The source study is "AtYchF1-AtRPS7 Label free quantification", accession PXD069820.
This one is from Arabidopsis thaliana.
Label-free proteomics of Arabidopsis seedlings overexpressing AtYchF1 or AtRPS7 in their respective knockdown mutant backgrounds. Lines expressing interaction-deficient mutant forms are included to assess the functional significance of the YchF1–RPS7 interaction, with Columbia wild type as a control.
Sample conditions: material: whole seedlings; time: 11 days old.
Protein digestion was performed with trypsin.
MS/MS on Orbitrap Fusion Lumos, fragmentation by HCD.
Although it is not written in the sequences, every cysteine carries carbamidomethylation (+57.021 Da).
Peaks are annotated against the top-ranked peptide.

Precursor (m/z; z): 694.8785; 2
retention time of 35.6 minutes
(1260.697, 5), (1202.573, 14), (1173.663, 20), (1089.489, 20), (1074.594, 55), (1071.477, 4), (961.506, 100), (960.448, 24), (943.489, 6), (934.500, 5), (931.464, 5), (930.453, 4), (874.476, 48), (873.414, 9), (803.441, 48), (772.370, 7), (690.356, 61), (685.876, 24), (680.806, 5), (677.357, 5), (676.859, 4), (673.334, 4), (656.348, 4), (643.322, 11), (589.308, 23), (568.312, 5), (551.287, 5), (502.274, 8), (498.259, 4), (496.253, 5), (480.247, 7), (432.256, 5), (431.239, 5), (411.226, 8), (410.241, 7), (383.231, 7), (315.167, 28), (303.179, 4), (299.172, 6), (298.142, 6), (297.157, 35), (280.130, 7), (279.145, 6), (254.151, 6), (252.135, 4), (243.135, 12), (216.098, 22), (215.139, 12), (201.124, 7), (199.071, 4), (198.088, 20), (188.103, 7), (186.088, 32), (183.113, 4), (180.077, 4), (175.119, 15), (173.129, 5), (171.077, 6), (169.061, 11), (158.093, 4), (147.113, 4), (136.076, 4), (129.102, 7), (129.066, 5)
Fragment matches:
175.119	y1
303.179	y2
431.239	y3
502.274	y4
589.308	y5
690.356	y6
803.441	y7
874.476	y8
961.506	y9
1074.594	y10
1173.663	y11
1260.697	y12
216.098	b2
315.167	b3
158.093	y1-NH3
673.334	y6-NH3
198.088	b2-H2O
199.071	b2-NH3
297.157	b3-H2O
298.142	b3-NH3
410.241	b4-H2O
411.226	b4-NH3
498.259	b5-NH3
568.312	b6-H2O
188.103	a2
685.876	prec-H2O^2+
173.129	internal-LS-CO
183.113	internal-LS-H2O
201.124	internal-LS
215.139	internal-IT
Hits:
  QSVLSAITSAQQR (confidence 99%)
PTMs: none
Precursor error: +0.4 ppm
Explained intensity: 69%
Bonds covered: 12 of 12
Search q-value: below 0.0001